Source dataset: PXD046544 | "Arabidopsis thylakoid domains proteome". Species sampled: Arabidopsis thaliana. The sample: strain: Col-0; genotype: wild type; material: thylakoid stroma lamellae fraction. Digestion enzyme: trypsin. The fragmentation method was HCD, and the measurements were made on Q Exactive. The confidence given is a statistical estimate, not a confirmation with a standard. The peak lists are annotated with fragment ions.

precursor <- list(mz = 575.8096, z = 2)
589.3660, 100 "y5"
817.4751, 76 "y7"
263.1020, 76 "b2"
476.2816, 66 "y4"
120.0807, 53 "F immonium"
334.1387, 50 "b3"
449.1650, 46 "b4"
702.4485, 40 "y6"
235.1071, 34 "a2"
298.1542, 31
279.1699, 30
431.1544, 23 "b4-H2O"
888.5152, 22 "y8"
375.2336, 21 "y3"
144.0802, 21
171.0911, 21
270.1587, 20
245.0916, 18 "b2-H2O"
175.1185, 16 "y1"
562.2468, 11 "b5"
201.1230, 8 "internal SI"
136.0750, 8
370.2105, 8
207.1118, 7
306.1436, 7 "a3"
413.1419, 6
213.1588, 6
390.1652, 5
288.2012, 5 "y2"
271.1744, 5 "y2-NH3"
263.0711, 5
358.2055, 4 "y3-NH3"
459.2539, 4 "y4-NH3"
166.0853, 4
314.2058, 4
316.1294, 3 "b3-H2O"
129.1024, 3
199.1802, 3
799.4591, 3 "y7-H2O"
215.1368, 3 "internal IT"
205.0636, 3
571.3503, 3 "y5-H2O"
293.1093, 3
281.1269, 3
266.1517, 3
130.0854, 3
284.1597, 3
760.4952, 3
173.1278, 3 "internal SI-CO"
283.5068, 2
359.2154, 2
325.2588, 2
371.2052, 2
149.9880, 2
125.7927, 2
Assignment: (+27.99)-SFADIITSIR (80%); alternatively S(+27.99)FADIITSIR (5%)
Same sequence; the site is what is uncertain.
Protein match: Cytochrome b559 subunit alpha (psbE, P56779)
Residues: 9-18